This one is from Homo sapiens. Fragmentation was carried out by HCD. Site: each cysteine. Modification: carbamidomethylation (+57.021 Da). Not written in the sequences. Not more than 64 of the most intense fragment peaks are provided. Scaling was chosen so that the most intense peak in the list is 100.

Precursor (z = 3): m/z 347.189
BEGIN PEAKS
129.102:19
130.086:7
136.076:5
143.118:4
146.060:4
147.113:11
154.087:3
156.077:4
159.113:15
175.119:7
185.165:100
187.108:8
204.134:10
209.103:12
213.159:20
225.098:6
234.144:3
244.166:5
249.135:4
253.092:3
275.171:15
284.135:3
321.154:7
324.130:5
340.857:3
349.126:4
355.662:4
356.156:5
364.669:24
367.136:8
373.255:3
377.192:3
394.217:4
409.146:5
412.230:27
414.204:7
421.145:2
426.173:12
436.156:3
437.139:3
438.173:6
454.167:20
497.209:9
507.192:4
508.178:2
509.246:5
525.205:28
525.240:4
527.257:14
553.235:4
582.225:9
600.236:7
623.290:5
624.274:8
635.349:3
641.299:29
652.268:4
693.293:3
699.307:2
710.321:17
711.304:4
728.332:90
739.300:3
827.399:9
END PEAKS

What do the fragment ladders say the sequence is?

The 3+ precursor ion, m/z 347.189, has neutral mass 1038.545 Da.

The y-ion series, read from the C-terminus, with a start of 19.018 (water plus a proton):
y1 147.113: +128.095 = K
y2 204.134: +57.021 = G
y3 275.171: +71.037 = A
y4 412.230: +137.059 = H
y5 527.257: +115.027 = D
y6 641.299: +114.042 = N
y7 728.332: +87.033 = S
y8 827.399: +99.067 = V
The whole peptide (MH+) lies 212.15 above the last y ion, matching a gap, perhaps L/I + V

What the steps support is {212.15}VSNDHAGK; they leave the rest open.

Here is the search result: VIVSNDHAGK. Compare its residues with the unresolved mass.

VI accounts for the 212.15 gap (calc. 212.152).
Peptide mass: 1038.546 Da (calculated).

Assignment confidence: confident, 99%
Peak identities:
ion	m/z
y1	147.113
y2	204.134
y3	275.171
y4	412.230
y5	527.257
y6	641.299
y6++	321.154
y7	728.332
y7++	364.669
y8	827.399
y8++	414.204
b2	213.159
y1-H2O	129.102
y1-NH3	130.086
y2-NH3	187.108
y4-H2O	394.217
y5-H2O	509.246
y6-H2O	623.290
y6-NH3	624.274
y7-H2O	710.321
y7-NH3	711.304
y7-H2O++	355.662
y7-NH3++	356.156
a2	185.165
internal-HA	209.103
internal-DH-CO	225.098
internal-DH	253.092
internal-DHA	324.130
internal-NDH	367.136
internal-NDHA	438.173
internal-SNDH	454.167